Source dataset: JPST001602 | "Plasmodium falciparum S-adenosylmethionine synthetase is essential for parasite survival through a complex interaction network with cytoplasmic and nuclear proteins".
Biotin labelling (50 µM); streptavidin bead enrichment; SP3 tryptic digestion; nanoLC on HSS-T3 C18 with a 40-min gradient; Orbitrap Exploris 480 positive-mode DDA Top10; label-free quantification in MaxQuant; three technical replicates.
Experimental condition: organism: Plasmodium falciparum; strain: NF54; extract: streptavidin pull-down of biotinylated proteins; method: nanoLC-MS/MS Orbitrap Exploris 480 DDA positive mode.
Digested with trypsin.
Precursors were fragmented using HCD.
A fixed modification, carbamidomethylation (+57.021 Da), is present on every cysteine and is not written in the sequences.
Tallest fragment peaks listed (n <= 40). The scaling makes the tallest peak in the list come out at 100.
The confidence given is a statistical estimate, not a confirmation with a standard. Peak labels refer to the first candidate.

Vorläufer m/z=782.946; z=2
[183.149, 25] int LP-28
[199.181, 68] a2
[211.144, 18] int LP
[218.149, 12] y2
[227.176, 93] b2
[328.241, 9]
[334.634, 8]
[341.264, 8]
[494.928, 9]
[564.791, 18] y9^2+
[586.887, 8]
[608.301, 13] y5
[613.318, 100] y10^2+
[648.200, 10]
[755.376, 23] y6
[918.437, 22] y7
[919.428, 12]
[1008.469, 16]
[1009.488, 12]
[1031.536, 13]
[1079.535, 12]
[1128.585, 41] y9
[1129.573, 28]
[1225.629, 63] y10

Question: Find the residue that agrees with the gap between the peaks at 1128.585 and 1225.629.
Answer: gap=97.044; residue=proline (P); residue mass=97.053

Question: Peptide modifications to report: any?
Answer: Modifications to report: none.

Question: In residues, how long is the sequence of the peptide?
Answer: 13 residues long.

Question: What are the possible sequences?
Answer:
  ILLPPLYFFNEAK (0.99)

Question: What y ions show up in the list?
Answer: y2, y5, y6, y7, y9 and y10.

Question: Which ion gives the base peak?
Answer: Ion: y10^2+. m/z: 613.318. Corresponds to the last 10 residues (PPLYFFNEAK), charge 2+.